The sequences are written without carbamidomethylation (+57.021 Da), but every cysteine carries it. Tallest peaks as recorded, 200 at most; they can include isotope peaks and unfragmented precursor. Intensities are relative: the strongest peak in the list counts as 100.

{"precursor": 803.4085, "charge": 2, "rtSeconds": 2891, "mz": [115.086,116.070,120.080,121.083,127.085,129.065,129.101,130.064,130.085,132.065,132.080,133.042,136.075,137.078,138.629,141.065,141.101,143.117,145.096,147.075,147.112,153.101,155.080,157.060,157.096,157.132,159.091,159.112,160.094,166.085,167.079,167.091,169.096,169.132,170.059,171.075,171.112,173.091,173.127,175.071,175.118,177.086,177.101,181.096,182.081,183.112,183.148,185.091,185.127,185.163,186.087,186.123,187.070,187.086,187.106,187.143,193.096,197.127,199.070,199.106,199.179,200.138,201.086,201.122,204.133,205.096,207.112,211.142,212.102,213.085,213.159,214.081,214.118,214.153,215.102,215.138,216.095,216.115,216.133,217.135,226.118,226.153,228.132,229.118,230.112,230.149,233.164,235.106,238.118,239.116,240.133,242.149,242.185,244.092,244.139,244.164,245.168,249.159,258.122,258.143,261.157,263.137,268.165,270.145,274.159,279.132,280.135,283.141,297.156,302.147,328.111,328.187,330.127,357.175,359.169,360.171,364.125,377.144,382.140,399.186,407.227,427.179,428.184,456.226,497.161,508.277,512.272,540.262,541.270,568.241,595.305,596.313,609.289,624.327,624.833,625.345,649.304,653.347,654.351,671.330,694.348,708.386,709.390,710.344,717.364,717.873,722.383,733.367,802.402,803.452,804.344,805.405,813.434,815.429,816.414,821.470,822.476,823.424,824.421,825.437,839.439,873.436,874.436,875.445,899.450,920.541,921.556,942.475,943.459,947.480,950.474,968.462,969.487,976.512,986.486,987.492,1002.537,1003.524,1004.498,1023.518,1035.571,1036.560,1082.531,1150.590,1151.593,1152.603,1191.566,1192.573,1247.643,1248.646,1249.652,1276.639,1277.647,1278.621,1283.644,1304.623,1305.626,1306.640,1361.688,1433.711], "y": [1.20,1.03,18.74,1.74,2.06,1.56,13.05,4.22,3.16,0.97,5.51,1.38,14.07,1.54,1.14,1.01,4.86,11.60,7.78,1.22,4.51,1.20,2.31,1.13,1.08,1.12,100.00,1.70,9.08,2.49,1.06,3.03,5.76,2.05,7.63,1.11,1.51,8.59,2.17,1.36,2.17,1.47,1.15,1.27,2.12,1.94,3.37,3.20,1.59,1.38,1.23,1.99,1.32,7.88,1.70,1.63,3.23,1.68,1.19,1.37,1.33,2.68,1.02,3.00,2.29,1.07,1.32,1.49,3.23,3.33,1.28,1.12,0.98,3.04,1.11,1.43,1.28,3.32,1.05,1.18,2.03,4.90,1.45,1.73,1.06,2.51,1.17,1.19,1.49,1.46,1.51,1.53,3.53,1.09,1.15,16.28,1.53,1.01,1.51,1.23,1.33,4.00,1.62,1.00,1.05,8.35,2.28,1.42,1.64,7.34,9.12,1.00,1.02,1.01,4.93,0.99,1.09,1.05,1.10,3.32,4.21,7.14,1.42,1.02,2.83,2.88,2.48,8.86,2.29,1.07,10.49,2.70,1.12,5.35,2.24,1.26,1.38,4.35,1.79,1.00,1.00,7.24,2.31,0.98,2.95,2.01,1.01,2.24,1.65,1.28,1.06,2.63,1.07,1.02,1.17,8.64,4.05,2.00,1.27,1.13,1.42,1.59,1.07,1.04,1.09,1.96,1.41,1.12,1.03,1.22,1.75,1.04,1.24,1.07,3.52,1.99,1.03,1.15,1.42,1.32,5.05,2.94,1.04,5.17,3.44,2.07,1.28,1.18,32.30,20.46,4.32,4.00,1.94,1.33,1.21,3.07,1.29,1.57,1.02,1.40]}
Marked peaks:
- 147.112: y1 +K
- 244.164: y2 +P
- 407.227: y3 +Y
- 508.277: y4 +T
- 595.305: y5 +S
- 708.386: y6 +I
- 821.470: y7 +L
- 920.541: y8 +V
- 1035.571: y9 +D
- 1150.590: y10 +D
- 1247.643: y11 +P
- 624.327: y11^2
- 1433.711: y12 +W
- 717.364: y12^2
- 173.091: b2 +TA
- 359.169: b3 +W
- 456.226: b4 +P
- 129.101: y1-H2O
- 130.085: y1-NH3
- 226.153: y2-H2O
- 155.080: b2-H2O
- 145.096: a2
- 173.127: internal IS-CO
- 183.112: internal IS-H2O
- 185.091: internal PD-CO
- 185.163: internal VL-CO
- 187.106: internal DV-CO
- 201.122: internal IS
- 213.085: internal PD
- 213.159: internal VL
- 215.102: internal DV
- 258.122: internal AW
- 328.111: internal PDD
- 328.187: internal DVL
- 330.127: internal DDV
- 427.179: internal PDDV
- 540.262: internal PDDVL
- 653.347: internal PDDVLI
- 136.075: immonium Y
- 159.091: immonium W
- 137.078: immonium Y isotope
- 160.094: immonium W isotope
- 245.168: y2 isotope
- 360.171: b3 isotope
- 428.184: internal PDDV isotope
- 541.270: internal PDDVL isotope
- 596.313: y5 isotope
- 624.833: y11^2 isotope
- 654.351: internal PDDVLI isotope
- 709.390: y6 isotope
- 822.476: y7 isotope
- 1151.593: y10 isotope
- 1152.603: y10 2nd isotope
- 1248.646: y11 isotope
- 1249.652: y11 2nd isotope
Proposed sequence: TAWPDDVLISTYPK
Confidence: very high
PTMs: none | Formula: C75H112N16O23 | Precursor error: -3.8 ppm | Matched intensity: 56% | Bond coverage: 12 of 13 | Neutral mass: 1604.802 Da | Cleavage: one end was not made by the enzyme

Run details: Enzymatic digestion was performed using trypsin. Peptide fragmentation: HCD.